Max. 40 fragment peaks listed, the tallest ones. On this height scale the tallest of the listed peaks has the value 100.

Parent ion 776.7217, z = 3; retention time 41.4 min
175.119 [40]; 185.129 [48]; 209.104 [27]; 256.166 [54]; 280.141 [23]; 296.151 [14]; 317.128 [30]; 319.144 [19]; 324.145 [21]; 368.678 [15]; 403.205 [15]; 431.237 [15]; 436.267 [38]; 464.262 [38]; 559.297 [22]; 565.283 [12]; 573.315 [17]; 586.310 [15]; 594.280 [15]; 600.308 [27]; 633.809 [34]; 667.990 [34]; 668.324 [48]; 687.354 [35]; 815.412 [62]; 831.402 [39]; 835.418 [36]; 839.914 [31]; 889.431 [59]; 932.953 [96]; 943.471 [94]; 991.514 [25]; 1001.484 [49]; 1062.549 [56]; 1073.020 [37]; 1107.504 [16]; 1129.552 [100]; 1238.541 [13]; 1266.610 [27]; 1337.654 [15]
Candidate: AIAAHWQAAAAHWQQQQQQR (prob. 99%)
PTMs: none
Molecular formula: C102H150N36O28
Calculated mass: 2327.1420 Da
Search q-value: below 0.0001
Protein: YLP motif-containing protein 1 (Ylpm1, Q9R0I7)
Protein positions: 342-361
Taxon: Mus musculus
Order not shown by the fragments: A1-I2, Q7-A10
Fragment assignments: y(8) 1129.552, y(15)++ 932.953, y(7) 943.471, y(6) 815.412, b(11) 1062.549, b(3) 256.166, y(16)++ 1001.484, b(2) 185.129, y(1) 175.119, y(14)-NH3++ 831.402, b(5) 464.262, a(5) 436.267, y(5) 687.354, y(9)++ 633.809, y(14)++ 839.914, y(9) 1266.610, b(12)++ 600.308, internal AH 209.104, b(10) 991.514, internal AAH 280.141, y(4) 559.297, internal HW 324.145, y(3) 431.237, y(10) 1337.654, internal HW-CO 296.151, y(8)++ 565.283

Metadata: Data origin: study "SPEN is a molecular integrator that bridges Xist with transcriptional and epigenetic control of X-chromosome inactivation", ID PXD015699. Sample species: Mus musculus. Protease used: trypsin. Instrument used: Q Exactive HF-X. Fragmentation used: HCD.